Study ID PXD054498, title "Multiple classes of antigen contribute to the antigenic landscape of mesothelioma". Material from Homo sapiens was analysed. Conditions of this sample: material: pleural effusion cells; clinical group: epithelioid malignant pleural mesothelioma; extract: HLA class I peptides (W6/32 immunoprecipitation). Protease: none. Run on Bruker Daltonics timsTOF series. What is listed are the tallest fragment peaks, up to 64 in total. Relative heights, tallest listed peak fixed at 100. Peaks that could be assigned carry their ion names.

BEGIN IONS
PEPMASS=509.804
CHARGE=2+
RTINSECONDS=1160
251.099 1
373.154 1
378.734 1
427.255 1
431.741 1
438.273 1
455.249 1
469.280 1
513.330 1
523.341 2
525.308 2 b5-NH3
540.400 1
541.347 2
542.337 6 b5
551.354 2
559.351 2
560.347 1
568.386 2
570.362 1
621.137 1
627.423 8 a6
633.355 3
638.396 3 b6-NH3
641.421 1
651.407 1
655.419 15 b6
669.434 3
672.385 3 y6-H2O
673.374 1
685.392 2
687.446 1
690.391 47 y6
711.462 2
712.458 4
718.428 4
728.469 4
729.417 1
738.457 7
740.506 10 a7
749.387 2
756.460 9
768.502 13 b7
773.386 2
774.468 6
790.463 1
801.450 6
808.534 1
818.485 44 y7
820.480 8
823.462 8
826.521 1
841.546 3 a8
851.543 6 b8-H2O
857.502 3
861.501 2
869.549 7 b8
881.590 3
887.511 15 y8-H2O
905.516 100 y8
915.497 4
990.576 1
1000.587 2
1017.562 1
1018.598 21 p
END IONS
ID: ISKGRILTM (prob. 99%)
Mods: none | Formula: C44H83N13O12S | Monoisotopic mass: 1017.6005 Da | Backbone bonds with an ion: 7 of 8 | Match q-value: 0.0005 | Protein: Stabilin-1 (STAB1, Q9NY15) | Observed mass: 1017.593 Da | Residues whose order the peaks leave open: G4-R5